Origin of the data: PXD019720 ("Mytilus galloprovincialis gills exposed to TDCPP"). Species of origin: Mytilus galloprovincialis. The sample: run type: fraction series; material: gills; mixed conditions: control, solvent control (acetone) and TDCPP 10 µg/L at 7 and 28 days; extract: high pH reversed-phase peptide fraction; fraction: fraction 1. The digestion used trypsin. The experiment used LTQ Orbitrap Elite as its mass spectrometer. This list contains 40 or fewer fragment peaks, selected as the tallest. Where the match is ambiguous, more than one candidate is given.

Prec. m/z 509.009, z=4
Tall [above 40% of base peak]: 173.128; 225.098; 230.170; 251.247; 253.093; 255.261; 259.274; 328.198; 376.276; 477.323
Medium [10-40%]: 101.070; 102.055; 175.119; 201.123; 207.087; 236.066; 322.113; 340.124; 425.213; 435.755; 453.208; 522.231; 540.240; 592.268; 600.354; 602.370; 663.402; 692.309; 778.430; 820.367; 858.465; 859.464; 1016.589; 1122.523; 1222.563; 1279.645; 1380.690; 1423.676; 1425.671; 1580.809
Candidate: TVDHSITTEDRDWTK[TMT6plex]
Conf.: confident
Runners-up: none
PTMs: a TMT 6/10/11-plex tag on K15; Chemical formula: C84[13C]4H138N23[15N]O31; Calculated mass: 2032.0064 Da; Bond coverage: 9 of 14; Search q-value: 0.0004; Observed mass: 2032.007 Da
Fragment matches: 173.13: a2+; 376.28: y1+; 230.17: whole tag; 477.32: y2+; 663.40: y3+; 1580.81: y11+; 540.24: b5+; 1279.65: y8+; 340.12: internal DHS; 522.23: b5-H2O+; 778.43: y4+; 1380.69: y9+; 322.11: internal DHS-H2O; 453.21: b4+; 201.12: b2+; 425.21: a4+; 102.06: immonium E; 820.37: b14-H2O++